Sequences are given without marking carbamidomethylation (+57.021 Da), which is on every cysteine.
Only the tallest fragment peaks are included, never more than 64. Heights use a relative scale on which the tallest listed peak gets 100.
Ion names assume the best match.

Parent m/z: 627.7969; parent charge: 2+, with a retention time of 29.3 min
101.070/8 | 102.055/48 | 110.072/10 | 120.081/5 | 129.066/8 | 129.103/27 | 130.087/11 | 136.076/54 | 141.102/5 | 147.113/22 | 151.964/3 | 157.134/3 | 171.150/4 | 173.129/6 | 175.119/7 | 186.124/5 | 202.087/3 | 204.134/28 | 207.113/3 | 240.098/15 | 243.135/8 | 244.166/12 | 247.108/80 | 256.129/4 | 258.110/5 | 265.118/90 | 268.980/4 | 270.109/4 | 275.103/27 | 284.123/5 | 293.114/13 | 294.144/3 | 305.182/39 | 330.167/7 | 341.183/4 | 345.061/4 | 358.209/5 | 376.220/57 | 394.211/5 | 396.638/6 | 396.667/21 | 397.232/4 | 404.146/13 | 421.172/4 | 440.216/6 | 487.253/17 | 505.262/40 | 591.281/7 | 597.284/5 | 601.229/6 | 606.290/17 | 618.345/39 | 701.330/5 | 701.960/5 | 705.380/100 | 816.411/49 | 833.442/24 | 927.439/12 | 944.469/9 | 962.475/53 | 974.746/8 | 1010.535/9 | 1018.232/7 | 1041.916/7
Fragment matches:
ion	m/z
y1 +K	147.113
y2 +G	204.134
y3 +T	305.182
y4 +A	376.220
y5 +E	505.262
y6 +L	618.345
y7 +S	705.380
y8 +Q	833.442
y9 +E	962.475
b2 +EY	293.114
y1-H2O	129.103
y1-NH3	130.087
y2-H2O	186.124
y4-H2O	358.209
y5-H2O	487.253
y8-NH3	816.411
y9-H2O	944.469
b2-H2O	275.103
b3-H2O	404.146
a1	102.055
a2	265.118
EQ-H2O internal	240.098
LE internal	243.135
EQ internal	258.110
SLE internal	330.167
YEQ internal	421.172
Q immonium	101.070
Y immonium	136.076
ID: EYEQSLEATGK
P(correct): 0.99
Next best: none
Modified residues: none
Formula: C53H83N13O22
Cleavages seen: 9 of 10
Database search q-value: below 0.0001
Neutral mass: 1253.579 Da

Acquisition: Recorded for this sample: organism: Treponema phagedenis; material: cell pellet. The sample was digested using trypsin. Which instrument? Q Exactive.